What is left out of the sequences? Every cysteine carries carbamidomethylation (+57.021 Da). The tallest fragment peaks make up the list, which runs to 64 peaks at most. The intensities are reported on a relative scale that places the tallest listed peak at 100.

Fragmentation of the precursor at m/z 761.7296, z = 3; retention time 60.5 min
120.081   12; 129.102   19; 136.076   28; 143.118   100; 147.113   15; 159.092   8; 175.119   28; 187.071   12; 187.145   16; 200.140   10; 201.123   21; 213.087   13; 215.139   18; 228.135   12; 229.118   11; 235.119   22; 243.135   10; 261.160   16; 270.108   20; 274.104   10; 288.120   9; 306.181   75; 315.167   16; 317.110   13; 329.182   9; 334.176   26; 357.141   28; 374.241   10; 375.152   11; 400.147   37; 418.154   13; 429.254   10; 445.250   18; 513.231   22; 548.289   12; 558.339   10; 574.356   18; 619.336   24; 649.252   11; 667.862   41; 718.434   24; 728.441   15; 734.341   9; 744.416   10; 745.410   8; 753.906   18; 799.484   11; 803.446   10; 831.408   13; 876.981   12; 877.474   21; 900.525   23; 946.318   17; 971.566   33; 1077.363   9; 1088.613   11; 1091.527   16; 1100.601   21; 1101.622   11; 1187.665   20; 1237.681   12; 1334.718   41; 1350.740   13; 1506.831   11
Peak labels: y1 at 175.119 | y4 at 445.250 | y5 at 558.339 | y7 at 728.441 | y8 at 799.484 | y9 at 900.525 | y10 at 971.566 | y11 at 1100.601 | y12 at 1237.681 | y12++ at 619.336 | y13 at 1334.718 | y13++ at 667.862 | y15 at 1506.831 | y15++ at 753.906 | y16++ at 803.446 | y17++ at 876.981 | b3 at 317.110 | b4 at 418.154 | b4-H2O at 400.147 | b5-H2O at 513.231 | internal-GET-H2O at 270.108 | internal-GET at 288.120 | immonium F at 120.081
Assignment: [Carbamyl]-SGETIFVTAPHEATAGIIGVNR 99%
PTMs: carbamylation on the N-terminus
Chemical formula: C99H159N29O33
Calculated monoisotopic mass: 2282.1655 Da
Mass error: +0.6 ppm
Share of listed intensity explained: 38%
Bond coverage: 15 of 21
Protein match: Clathrin heavy chain 1 (CLTC, Q00610)
Location: 299-320
Species: Homo sapiens
Neutral mass: 2282.167 Da
Order not shown by the fragments: S1-E3, T8-A9, G16-I17, G19-N21

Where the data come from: The sample originates from Homo sapiens. Fragmentation technique: HCD.